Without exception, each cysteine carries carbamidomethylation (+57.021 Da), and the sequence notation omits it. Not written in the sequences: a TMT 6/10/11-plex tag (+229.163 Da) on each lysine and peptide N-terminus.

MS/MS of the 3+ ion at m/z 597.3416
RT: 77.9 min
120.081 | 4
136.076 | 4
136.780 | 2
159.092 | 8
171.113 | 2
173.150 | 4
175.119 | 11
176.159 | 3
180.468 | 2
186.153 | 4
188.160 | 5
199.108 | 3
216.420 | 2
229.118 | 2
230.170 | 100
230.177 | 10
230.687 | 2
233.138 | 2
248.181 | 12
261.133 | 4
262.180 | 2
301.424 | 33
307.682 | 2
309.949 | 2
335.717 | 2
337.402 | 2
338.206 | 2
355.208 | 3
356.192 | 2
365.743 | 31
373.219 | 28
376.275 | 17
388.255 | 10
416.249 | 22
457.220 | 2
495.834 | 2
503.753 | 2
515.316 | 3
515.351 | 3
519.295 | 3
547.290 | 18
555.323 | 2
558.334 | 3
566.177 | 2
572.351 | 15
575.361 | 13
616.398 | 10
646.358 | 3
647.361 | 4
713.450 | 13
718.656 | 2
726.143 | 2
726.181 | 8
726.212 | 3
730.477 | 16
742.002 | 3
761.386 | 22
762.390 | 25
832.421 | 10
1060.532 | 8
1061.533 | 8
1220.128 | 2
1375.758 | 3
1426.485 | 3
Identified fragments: {"y1": 376.28, "y4": 730.48, "y4++": 365.74, "y7++": 515.32, "b1": 416.25, "b2": 547.29, "b3": 646.36, "b4": 761.39, "b5": 832.42, "b7": 1060.53, "y2-NH3": 515.35, "y3-NH3": 616.40, "y4-NH3": 713.45, "a1": 388.26, "a2": 519.30, "int PTR": 355.21, "imm W": 159.09, "tag ion": 230.17, "b7 13C": 1061.53}
Best candidate: WMVDAIDPTRK
Chance of being right: 99%
Modified residues: only the fixed ones
Precursor mass error: +3.8 ppm
Explained intensity: 55%
Cleavages seen: 7 of 10
Organism: Mus musculus

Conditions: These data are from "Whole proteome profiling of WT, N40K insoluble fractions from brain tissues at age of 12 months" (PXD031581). Species: Mus musculus. Protease for the digest: trypsin. The spectra come from Q Exactive HF, and fragmentation was by HCD.